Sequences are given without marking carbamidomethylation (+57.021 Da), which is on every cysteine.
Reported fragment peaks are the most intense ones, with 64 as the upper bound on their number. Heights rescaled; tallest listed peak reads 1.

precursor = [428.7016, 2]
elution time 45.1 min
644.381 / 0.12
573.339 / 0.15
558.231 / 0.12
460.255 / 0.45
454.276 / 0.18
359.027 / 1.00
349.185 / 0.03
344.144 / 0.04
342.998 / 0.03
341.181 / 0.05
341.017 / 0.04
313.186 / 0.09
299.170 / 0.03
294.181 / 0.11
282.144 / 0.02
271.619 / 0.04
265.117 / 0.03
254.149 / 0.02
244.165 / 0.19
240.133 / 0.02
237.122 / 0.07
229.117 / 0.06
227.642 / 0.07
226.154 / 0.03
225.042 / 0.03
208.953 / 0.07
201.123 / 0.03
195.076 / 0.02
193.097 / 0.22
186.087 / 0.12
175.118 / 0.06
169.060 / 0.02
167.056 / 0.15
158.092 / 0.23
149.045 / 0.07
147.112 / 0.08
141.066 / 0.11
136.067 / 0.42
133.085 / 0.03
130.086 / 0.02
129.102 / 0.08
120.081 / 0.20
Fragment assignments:
mz,ion
460.26,y4-H3PO4
158.09,a2
120.08,immonium F
244.17,y2
573.34,y5-H3PO4
186.09,b2
558.23,y4
313.19,y3-H3PO4
129.10,y1-H2O
147.11,y1
226.15,y2-H2O
299.17,b3
130.09,y1-NH3
282.14,b3-NH3
169.06,b2-NH3
Top hit: NAIFS[+79.9663]PK
Match confidence: very high
Runners-up: nothing close
Modifications: phosphorylation on S5 | Molecular formula: C36H58N9O13P | Calculated monoisotopic mass: 855.3892 Da | Bonds covered: 4 of 6 | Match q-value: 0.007 | Protein match: DNA endonuclease RBBP8 (RBBP8, Q99708) | Location: 885-891 | Specificity: one end was not made by the enzyme | Residues the ladder does not order: N1-A2, F4-S5

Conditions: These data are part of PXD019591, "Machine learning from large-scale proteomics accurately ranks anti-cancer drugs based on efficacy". The sample under study is from Homo sapiens. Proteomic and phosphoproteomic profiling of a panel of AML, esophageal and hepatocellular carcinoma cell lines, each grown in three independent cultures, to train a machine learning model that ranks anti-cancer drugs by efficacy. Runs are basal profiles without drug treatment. The sample: material: cancer cell line. Proteins were subjected to digestion with trypsin. Spectrometer: Q Exactive Plus.